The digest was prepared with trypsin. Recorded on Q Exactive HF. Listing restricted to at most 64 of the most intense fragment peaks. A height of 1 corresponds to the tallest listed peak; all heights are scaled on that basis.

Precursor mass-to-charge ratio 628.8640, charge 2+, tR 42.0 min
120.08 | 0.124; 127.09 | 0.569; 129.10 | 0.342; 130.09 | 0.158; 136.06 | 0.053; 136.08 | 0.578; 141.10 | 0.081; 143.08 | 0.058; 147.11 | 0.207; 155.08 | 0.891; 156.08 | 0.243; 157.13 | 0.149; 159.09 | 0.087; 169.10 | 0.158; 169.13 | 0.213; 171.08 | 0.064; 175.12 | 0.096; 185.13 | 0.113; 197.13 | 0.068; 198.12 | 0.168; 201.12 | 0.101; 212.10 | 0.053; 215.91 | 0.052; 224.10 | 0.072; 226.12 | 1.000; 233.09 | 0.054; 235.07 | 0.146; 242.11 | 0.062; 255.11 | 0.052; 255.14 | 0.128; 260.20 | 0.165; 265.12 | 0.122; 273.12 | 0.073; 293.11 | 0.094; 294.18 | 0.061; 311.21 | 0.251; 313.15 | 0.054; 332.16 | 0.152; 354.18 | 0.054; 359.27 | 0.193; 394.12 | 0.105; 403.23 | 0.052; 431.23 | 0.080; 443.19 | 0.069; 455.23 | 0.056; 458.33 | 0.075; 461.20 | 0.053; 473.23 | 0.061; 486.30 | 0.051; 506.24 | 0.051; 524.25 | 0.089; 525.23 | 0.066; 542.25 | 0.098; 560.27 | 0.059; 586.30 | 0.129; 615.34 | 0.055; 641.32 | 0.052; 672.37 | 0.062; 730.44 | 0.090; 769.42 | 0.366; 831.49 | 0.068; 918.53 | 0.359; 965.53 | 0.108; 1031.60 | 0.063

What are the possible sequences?
GPAISTGNTVVLK (prob. 99%)

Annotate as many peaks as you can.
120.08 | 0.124 [unknown]; 127.09 | 0.569 [a2]; 129.10 | 0.342 [y1-H2O]; 130.09 | 0.158 [y1-NH3]; 136.06 | 0.053 [unknown]; 136.08 | 0.578 [unknown]; 141.10 | 0.081 [internal PA-CO]; 143.08 | 0.058 [unknown]; 147.11 | 0.207 [y1]; 155.08 | 0.891 [b2]; 156.08 | 0.243 [unknown]; 157.13 | 0.149 [internal AI-CO]; 159.09 | 0.087 [unknown]; 169.10 | 0.158 [internal PA]; 169.13 | 0.213 [unknown]; 171.08 | 0.064 [unknown]; 175.12 | 0.096 [unknown]; 185.13 | 0.113 [internal AI]; 197.13 | 0.068 [unknown]; 198.12 | 0.168 [a3]; 201.12 | 0.101 [internal IS]; 212.10 | 0.053 [unknown]; 215.91 | 0.052 [unknown]; 224.10 | 0.072 [unknown]; 226.12 | 1.000 [b3]; 233.09 | 0.054 [unknown]; 235.07 | 0.146 [unknown]; 242.11 | 0.062 [unknown]; 255.11 | 0.052 [unknown]; 255.14 | 0.128 [unknown]; 260.20 | 0.165 [y2]; 265.12 | 0.122 [unknown]; 273.12 | 0.073 [internal TGN]; 293.11 | 0.094 [unknown]; 294.18 | 0.061 [unknown]; 311.21 | 0.251 [unknown]; 313.15 | 0.054 [unknown]; 332.16 | 0.152 [unknown]; 354.18 | 0.054 [unknown]; 359.27 | 0.193 [y3]; 394.12 | 0.105 [unknown]; 403.23 | 0.052 [unknown]; 431.23 | 0.080 [unknown]; 443.19 | 0.069 [unknown]; 455.23 | 0.056 [unknown]; 458.33 | 0.075 [y4]; 461.20 | 0.053 [unknown]; 473.23 | 0.061 [unknown]; 486.30 | 0.051 [unknown]; 506.24 | 0.051 [unknown]; 524.25 | 0.089 [unknown]; 525.23 | 0.066 [unknown]; 542.25 | 0.098 [unknown]; 560.27 | 0.059 [unknown]; 586.30 | 0.129 [unknown]; 615.34 | 0.055 [unknown]; 641.32 | 0.052 [unknown]; 672.37 | 0.062 [unknown]; 730.44 | 0.090 [y7]; 769.42 | 0.366 [unknown]; 831.49 | 0.068 [y8]; 918.53 | 0.359 [y9]; 965.53 | 0.108 [unknown]; 1031.60 | 0.063 [y10]